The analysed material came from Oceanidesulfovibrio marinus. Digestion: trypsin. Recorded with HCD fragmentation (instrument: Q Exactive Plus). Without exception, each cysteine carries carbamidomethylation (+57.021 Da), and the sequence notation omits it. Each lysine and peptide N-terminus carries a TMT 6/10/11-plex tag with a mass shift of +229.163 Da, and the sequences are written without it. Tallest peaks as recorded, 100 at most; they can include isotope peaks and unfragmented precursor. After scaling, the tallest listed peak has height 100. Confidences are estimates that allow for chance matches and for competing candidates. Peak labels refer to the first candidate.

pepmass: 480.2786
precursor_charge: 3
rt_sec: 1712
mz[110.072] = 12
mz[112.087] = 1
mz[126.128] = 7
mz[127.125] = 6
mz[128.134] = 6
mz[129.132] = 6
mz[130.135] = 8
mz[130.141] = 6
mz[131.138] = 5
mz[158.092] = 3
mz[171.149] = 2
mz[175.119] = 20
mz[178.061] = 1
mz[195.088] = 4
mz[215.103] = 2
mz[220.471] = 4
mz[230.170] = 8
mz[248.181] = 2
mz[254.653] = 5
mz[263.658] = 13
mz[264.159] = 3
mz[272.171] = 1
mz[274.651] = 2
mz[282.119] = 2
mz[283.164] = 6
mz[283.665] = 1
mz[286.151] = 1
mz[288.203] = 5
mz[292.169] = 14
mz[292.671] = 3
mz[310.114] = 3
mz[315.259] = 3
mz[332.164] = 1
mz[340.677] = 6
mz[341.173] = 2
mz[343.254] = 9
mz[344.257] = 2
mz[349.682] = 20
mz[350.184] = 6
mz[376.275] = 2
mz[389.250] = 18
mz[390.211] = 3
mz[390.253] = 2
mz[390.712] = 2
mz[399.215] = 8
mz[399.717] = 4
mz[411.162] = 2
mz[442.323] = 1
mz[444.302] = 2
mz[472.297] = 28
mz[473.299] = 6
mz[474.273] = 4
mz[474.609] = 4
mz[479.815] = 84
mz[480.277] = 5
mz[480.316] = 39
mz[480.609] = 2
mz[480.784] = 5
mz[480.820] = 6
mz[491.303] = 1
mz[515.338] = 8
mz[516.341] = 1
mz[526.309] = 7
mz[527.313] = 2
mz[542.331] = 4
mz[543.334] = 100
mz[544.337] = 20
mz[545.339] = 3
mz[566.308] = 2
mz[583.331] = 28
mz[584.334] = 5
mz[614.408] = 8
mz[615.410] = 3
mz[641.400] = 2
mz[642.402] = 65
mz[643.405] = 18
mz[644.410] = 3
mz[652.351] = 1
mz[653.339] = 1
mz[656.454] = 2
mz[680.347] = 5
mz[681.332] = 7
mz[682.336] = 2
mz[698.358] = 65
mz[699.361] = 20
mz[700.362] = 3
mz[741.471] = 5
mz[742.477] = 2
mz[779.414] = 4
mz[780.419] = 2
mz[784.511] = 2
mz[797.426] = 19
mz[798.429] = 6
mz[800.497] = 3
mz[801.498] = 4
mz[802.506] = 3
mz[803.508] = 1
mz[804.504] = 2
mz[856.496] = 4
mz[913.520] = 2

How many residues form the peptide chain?
11 residues long.

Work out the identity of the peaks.
175.119 y1, 288.203 y2, 389.250 y3, 526.309 y4, 263.658 y4^2+, 583.331 y5, 292.169 y5^2+, 698.358 y6, 349.682 y6^2+, 797.426 y7, 399.215 y7^2+, 343.254 b1, 472.297 b2, 543.334 b3, 642.402 b4, 741.471 b5, 856.496 b6, 913.520 b7, 158.092 y1-NH3, 254.653 y4-H2O^2+, 566.308 y5-NH3, 283.164 y5-H2O^2+, 680.347 y6-H2O, 681.332 y6-NH3, 340.677 y6-H2O^2+, 341.173 y6-NH3^2+, 779.414 y7-H2O, 390.211 y7-H2O^2+, 315.259 a1, 444.302 a2, 515.338 a3, 614.408 a4, 474.273 precursor-H2O^3+, 480.277 precursor^3+, 195.088 int. GH, 215.103 int. VN[Deamidated], 310.114 int. N[Deamidated]GH, 411.162 int. N[Deamidated]GHT, 110.072 immonium H, 112.087 immonium R-NH3, 230.170 cleaved tag, 126.128 reporter ion, 127.125 reporter ion, 128.134 reporter ion, 129.132 reporter ion, 130.135 reporter ion, 130.141 reporter ion, 131.138 reporter ion, 264.159 y4^2+ iso1, 283.665 y5-H2O^2+ iso1, 292.671 y5^2+ iso1, 344.257 b1 iso1, 350.184 y6^2+ iso1, 390.253 y3 iso1, 390.712 y7-H2O^2+ iso1, 399.717 y7^2+ iso1, 473.299 b2 iso1, 474.609 precursor-H2O^3+ iso1, 480.609 precursor^3+ iso1, 516.341 a3 iso1, 527.313 y4 iso1, 544.337 b3 iso1, 545.339 b3 iso2, 584.334 y5 iso1, 615.410 a4 iso1, 643.405 b4 iso1, 644.410 b4 iso2, 682.336 y6-NH3 iso1, 699.361 y6 iso1, 700.362 y6 iso2, 742.477 b5 iso1, 780.419 y7-H2O iso1, 798.429 y7 iso1

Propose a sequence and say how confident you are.
1) LEAVVN[Deamidated]GHTLR, probability 0.99

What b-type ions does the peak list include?
b1, b2, b3, b4, b5, b6 and b7.

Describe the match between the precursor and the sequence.
By calculation the m/z is 480.2787, which means an error of -0.2 ppm.

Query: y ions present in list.
y1, y2, y3, y4, y5, y6 and y7.